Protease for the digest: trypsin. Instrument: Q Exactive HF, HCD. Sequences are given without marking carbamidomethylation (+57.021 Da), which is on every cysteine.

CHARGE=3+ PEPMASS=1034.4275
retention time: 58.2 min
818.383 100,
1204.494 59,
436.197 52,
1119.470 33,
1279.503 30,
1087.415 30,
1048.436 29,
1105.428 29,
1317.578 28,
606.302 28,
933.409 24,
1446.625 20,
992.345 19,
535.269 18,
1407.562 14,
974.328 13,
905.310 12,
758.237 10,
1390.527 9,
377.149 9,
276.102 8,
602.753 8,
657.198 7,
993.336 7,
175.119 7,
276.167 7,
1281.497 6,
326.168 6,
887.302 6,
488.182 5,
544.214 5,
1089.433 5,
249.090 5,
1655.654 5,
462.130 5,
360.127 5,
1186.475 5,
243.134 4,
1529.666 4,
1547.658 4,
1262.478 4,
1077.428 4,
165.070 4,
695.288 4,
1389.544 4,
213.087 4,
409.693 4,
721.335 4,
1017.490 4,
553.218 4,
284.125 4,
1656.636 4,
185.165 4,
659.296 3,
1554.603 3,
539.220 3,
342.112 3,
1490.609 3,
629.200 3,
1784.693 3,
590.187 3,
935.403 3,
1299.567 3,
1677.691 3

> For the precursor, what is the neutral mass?
Multiplying (m/z − 1.00728) by 3 gives a neutral mass of 3100.261 Da.

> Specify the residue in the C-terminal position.
That is arginine (R).

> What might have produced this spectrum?
DCEDHTFSIVIETM[Oxidation]QCADDPDAVCTR
How sure: confident, 99%

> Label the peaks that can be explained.
175.119 is y1, 213.087 is int(DP), 243.134 is int(IE), 249.090 is int(TM[Oxidation]), 276.102 is int(M[Oxidation]Q), 276.167 is y2, 284.125 is int(PDA), 377.149 is int(TM[Oxidation]Q), 409.693 is y7++, 436.197 is y3, 462.130 is int(CADD), 535.269 is y4, 544.214 is b9-H2O++, 553.218 is b9++, 602.753 is b10++, 606.302 is y5, 629.200 is a5, 657.198 is b5, 659.296 is b11++, 695.288 is y12-H2O++, 721.335 is y6, 758.237 is b6, 818.383 is y7, 887.302 is b7-H2O, 905.310 is b7, 933.409 is y8, 974.328 is b8-H2O, 992.345 is b8, 1048.436 is y9, 1077.428 is a9, 1087.415 is b9-H2O, 1105.428 is b9, 1119.470 is y10, 1186.475 is b10-H2O, 1204.494 is b10, 1262.478 is y11-NH3, 1279.503 is y11, 1299.567 is b11-H2O, 1317.578 is b11, 1389.544 is y12-H2O, 1390.527 is y12-NH3, 1407.562 is y12, 1446.625 is b12, 1490.609 is y13-CH4SO, 1529.666 is b13-H2O, 1547.658 is b13, 1554.603 is y13, 1655.654 is y14, 1784.693 is y15

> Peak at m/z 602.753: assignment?
What appears at m/z 602.753 is b10++, namely the first 10 residues (DCEDHTFSIV), charge 2+.